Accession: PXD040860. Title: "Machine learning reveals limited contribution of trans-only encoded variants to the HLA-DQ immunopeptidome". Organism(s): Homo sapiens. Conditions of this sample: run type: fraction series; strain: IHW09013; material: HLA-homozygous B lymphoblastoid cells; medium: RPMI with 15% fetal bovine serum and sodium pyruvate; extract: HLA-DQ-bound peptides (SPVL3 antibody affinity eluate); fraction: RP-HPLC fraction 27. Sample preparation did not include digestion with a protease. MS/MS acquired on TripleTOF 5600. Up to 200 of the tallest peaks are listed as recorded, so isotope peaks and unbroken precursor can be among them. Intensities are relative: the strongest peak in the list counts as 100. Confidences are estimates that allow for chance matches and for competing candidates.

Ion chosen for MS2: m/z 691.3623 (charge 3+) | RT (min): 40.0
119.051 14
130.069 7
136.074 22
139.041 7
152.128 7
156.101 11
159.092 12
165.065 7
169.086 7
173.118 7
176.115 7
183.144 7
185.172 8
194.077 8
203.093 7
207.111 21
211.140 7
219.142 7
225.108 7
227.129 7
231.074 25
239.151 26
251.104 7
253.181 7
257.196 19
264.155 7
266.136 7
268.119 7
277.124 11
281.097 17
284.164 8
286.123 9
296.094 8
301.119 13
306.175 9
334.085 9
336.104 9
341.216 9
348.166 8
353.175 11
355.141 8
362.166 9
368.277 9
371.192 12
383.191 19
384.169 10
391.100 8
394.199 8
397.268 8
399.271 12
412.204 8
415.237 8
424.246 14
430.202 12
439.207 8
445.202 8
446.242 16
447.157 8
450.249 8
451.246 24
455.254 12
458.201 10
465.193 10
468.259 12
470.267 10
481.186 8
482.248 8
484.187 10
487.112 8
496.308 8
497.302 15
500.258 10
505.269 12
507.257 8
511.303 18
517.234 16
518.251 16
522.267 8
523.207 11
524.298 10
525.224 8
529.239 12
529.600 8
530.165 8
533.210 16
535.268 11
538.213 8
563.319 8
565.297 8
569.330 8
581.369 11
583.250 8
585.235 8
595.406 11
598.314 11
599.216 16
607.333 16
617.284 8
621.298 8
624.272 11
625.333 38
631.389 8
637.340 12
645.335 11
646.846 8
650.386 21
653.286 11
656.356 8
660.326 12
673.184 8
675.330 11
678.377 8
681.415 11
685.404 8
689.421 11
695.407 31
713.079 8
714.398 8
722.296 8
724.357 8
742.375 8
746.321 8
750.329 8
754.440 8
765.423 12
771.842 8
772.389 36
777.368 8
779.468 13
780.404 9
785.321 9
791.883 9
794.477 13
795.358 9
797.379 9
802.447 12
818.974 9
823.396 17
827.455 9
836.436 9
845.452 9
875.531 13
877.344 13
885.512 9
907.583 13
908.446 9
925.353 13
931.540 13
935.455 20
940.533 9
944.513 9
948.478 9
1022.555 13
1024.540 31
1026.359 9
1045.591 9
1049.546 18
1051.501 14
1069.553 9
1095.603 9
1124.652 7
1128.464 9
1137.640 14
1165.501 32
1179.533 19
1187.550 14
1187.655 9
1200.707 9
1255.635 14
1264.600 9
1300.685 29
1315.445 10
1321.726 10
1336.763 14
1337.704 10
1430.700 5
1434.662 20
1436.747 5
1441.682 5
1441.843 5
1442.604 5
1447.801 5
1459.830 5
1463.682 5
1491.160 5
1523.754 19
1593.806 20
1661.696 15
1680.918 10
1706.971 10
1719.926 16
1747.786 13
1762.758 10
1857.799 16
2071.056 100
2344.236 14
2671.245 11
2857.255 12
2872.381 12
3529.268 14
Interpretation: LPKEINLVDDYFELVQH
Match probability: 99%
Formula: C96H146N22O29
Theoretical neutral mass: 2071.0626 Da
Mass error: +1.2 ppm
Protein match: Tumor necrosis factor alpha-induced protein 3 (TNFAIP3, P21580)
Organism: Homo sapiens
Neutral mass: 2071.065 Da
Residues the ladder does not order: L1-P2, K3-I5, V15-H17
Fragment matches: 136.074 -> immonium Y, 183.144 -> a2, 211.140 -> b2, 341.216 -> internal-INL, 383.191 -> y3, 451.246 -> b4-NH3, 470.267 -> internal-EINL, 496.308 -> y4, 517.234 -> y8-NH3++, 569.330 -> b10++, 581.369 -> b5, 583.250 -> y9++, 607.333 -> y5-H2O, 624.272 -> y10-NH3++, 625.333 -> y5, 678.377 -> b6-NH3, 695.407 -> b6, 724.357 -> b12++, 772.389 -> y6, 780.404 -> b13-NH3++, 836.436 -> b14-H2O++, 845.452 -> b14++, 907.583 -> b8, 935.455 -> y7, 1022.555 -> b9, 1137.640 -> b10, 1165.501 -> y9, 1264.600 -> y10, 1300.685 -> b11, 1430.700 -> b12-NH3, 1447.801 -> b12